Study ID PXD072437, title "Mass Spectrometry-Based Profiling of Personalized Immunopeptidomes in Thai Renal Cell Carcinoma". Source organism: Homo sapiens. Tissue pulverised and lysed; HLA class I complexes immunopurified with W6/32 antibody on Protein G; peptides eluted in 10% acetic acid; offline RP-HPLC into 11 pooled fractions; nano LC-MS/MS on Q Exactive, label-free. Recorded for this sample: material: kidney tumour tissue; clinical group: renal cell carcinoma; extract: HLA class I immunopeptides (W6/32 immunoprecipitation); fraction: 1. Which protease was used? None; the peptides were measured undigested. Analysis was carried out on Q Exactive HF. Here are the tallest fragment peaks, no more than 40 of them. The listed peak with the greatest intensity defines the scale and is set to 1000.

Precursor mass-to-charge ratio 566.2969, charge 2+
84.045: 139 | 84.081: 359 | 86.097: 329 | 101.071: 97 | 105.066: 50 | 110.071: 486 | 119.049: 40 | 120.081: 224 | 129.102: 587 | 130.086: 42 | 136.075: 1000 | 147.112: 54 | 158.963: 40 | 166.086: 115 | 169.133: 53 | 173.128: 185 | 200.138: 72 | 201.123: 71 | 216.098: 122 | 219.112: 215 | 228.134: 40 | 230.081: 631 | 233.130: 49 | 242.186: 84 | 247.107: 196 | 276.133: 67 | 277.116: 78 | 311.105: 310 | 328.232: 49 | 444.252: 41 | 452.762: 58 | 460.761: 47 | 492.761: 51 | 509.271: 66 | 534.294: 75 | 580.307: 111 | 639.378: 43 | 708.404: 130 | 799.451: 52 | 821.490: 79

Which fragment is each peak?
84.045 Imm-Q-NH3, 84.081 Imm-K-NH3, 86.097 Imm-L/I, 101.071 Imm-Q, 120.081 Imm-F, 136.075 Imm-Y, 166.086 y_1, 247.107 b_2-CH4SO, 276.133 y_2-H2O, 277.116 y_2-NH3, 311.105 b_2, 328.232 internal KAK, 509.271 y_4, 534.294 prec-CH4SO++, 580.307 y_5, 708.404 y_6, 821.490 y_7

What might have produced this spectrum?
YM(ox)IKAKSQF
Confidence: secure, 99%